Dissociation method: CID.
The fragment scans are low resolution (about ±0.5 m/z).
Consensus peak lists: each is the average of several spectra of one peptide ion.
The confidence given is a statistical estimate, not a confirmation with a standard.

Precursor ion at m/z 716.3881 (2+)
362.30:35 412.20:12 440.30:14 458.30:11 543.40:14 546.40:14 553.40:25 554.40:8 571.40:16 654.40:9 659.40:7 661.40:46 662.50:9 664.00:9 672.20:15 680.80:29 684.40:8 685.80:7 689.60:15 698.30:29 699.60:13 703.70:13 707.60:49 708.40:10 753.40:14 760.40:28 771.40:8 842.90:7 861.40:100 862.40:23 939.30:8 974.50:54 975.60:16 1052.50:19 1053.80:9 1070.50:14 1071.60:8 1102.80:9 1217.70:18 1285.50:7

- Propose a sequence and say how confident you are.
  LTDGAITVDLASQK
Conf.: 0.99
Close rivals: n/a

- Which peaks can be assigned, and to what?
  861.40 → y8
974.50 → y9
707.60 → p-H2O++
661.40 → y6
362.30 → y3
760.40 → y7
553.40 → b6-H2O
862.40 → y8 isotope
1052.50 → b11-H2O
1217.70 → y12
571.40 → b6
975.60 → y9 isotope
672.20 → b7
1070.50 → b11
440.30 → b5-H2O
546.40 → y5
753.40 → b8-H2O
543.40 → a6
458.30 → b5
662.50 → y6 isotope
654.40 → b7-H2O
1102.80 → y11
554.40 → b6-H2O isotope
1071.60 → b11 isotope
771.40 → b8
1285.50 → b13

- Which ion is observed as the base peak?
  mz=861.40; ion=y8; description=the last 8 residues (TVDLASQK), charge 1+

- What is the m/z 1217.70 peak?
  The peak at m/z 1217.70 is assigned to y12, which represents the last 12 residues (DGAITVDLASQK), charge 1+.

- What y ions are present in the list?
  y3, y5, y6, y7, y8, y9, y11 and y12.

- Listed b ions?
  b5, b6, b7, b8, b11 and b13.